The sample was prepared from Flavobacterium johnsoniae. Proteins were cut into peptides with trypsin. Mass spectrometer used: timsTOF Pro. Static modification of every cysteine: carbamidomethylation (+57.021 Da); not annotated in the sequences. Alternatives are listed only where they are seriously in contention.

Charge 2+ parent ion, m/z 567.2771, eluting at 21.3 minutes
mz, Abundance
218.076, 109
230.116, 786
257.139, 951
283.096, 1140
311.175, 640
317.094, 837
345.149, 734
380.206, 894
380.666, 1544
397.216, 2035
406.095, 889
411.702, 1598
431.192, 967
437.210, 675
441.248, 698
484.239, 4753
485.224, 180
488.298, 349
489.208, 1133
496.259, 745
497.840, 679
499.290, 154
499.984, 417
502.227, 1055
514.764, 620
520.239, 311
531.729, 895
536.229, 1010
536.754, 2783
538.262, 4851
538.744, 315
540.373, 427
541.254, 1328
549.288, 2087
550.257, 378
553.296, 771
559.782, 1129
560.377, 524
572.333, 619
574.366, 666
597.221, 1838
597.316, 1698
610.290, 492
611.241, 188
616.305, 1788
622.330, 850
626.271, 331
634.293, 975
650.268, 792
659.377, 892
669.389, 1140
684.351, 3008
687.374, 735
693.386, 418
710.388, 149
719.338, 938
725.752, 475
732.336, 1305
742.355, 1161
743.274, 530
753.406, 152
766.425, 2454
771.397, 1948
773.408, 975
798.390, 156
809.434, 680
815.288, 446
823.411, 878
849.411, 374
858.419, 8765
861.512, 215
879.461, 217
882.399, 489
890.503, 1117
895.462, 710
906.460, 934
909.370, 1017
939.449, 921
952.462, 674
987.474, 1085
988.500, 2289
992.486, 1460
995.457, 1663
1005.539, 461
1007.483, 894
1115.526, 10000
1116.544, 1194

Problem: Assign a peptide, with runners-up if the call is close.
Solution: QFSSSISYSK (0.99)

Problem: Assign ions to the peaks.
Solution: 345.149: b3-18, 397.216: y3, 484.239: y4, 597.316: y5, 684.351: y6, 719.338: b7-18, 771.397: y7, 858.419: y8, 882.399: b8-18, 987.474: y9-18

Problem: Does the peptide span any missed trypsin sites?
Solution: None.

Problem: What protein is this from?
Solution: Outer membrane protein assembly factor BamA (BKM63_09440, A0A1J7BTF1), residues 551 to 560; the same sequence is also encoded elsewhere (other genes: 1).

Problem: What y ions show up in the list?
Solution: y3, y4, y5, y6, y7 and y8.

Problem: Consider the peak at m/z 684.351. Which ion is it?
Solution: The identity of the m/z 684.351 peak is y6: the last 6 residues (SISYSK), charge 1+.